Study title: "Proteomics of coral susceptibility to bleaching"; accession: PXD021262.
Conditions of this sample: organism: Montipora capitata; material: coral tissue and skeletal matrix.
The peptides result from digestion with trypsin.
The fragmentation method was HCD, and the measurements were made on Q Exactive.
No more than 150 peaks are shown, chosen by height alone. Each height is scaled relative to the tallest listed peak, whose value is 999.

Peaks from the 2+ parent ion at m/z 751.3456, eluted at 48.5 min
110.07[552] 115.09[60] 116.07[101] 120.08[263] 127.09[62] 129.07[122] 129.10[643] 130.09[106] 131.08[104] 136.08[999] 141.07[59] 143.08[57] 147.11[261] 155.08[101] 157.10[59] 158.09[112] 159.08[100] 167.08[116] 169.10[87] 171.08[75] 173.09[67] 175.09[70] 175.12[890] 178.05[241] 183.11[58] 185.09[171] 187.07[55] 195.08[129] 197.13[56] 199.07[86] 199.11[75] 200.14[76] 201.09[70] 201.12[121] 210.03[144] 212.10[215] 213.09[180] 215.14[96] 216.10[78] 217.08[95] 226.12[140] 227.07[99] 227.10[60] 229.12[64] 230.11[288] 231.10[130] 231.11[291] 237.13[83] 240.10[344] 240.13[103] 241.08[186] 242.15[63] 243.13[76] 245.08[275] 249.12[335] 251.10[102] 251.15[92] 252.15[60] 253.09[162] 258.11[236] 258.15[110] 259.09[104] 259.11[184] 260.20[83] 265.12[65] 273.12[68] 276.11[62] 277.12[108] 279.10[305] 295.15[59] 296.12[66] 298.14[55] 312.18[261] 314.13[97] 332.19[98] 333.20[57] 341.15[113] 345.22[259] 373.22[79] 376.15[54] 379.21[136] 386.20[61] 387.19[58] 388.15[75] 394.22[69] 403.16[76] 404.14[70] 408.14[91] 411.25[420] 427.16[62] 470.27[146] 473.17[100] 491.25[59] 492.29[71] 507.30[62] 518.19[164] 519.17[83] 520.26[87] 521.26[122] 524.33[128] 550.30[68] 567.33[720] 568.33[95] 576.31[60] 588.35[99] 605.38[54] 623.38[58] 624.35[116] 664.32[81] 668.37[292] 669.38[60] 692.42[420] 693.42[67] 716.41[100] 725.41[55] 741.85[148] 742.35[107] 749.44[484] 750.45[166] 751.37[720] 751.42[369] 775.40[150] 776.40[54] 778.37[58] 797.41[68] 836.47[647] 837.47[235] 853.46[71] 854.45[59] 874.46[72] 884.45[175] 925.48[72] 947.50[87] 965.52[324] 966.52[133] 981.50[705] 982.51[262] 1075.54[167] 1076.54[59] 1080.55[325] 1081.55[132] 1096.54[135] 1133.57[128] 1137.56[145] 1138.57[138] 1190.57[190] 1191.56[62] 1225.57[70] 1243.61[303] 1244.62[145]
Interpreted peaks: 120.08: imm. F; 158.09: y1-NH3+; 175.12: y1+; 249.12: a2+; 259.11: b2-H2O+; 277.12: b2+; 296.12: PSE-H2O internal; 314.13: PSE internal; 373.22: y3+; 388.15: b3-H2O+; 470.27: y4+; 491.25: y9++; 550.30: y5-NH3+; 567.33: y5+; 568.33: y5+ isotope; 668.37: y6+; 669.38: y6+ isotope; 797.41: y7+; 884.45: y8+; 981.50: y9+; 982.51: y9+ isotope; 1096.54: y10+; 1225.57: y11+
Best hit: EFEDPSETPPPTR (secure)
Elemental formula: C65H96N16O25
Mass error: +2.3 ppm
Intensity explained: 21%
Measured neutral mass: 1500.677 Da
Order not fixed by the main ion series: E1-F2, P11-T12